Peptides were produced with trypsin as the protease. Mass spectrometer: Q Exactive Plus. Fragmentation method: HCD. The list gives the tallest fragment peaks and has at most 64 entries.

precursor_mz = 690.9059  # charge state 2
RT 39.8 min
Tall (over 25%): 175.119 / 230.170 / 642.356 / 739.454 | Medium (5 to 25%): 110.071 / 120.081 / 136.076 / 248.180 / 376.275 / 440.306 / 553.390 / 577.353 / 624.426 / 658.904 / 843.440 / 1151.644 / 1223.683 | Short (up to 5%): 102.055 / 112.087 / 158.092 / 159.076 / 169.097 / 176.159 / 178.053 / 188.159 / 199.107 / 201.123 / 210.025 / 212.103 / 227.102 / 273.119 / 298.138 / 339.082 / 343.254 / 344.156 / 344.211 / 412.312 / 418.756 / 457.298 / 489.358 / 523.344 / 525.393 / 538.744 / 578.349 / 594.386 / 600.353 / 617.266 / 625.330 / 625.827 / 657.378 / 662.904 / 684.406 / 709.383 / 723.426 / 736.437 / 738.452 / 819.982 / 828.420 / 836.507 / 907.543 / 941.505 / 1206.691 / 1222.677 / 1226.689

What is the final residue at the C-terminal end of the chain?
R = arginine.

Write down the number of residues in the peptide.
It has 11 residues.

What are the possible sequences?
1) [+229.1629]-PLLADPALADR | confident

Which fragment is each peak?
immonium R-17 (112.087); y1-17 (158.092); int. PA (169.097); y1 (175.119); whole tag (230.170); y2-17 (273.119); y3-17 (344.156); a2 (412.312); b2 (440.306); a3 (525.393); b3 (553.390); b4 (624.426); y6-17 (625.330); y6 (642.356); b5 (739.454); y8 (828.420); b6 (836.507); b7 (907.543); y9 (941.505); b10 (1206.691)

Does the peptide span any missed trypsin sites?
Missed cleavages: none.

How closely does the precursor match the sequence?
Computed m/z 690.9061, giving -0.2 ppm error.

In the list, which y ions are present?
y1, y6, y8 and y9.

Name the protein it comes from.
Leucine-binding protein domain-containing protein (DQK91_20595, A0A6P1ZBK3), residues 261 to 271.